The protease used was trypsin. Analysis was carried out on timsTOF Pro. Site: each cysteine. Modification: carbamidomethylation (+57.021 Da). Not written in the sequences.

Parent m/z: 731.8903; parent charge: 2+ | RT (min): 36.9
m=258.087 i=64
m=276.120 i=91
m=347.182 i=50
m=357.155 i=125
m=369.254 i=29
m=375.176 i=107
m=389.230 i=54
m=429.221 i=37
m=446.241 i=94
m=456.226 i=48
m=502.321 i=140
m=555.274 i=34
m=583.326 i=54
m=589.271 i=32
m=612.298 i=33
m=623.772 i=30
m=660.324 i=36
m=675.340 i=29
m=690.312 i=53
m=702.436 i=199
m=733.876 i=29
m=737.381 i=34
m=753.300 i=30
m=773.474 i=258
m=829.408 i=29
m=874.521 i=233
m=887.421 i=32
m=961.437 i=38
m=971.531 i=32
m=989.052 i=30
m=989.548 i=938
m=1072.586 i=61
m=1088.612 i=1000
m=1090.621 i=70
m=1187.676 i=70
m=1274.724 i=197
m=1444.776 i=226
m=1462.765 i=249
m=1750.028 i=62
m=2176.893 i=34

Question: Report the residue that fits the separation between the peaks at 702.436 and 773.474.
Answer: The difference is 71.038, which corresponds to alanine (A), residue mass 71.037.

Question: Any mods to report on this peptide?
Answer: No modifications to list.

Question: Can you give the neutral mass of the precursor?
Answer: Subtract 1.00728 from the m/z and multiply the result by 2: 1461.766 Da.

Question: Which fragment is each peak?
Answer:
  502.321 y4
  702.436 y6
  773.474 y7
  874.521 y8
  989.548 y9
  1088.612 y10
  1187.676 y11
  1274.724 y12
  589.271 b6
  690.312 b7
  971.531 y9-18
  258.087 b3-18
  357.155 b4-18
  456.226 b5-18

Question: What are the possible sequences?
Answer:
1) GMSVVDTASILLEK, 0.99

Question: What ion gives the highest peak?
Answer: m/z 1088.612 = y10; the last 10 residues (VDTASILLEK), charge 1+.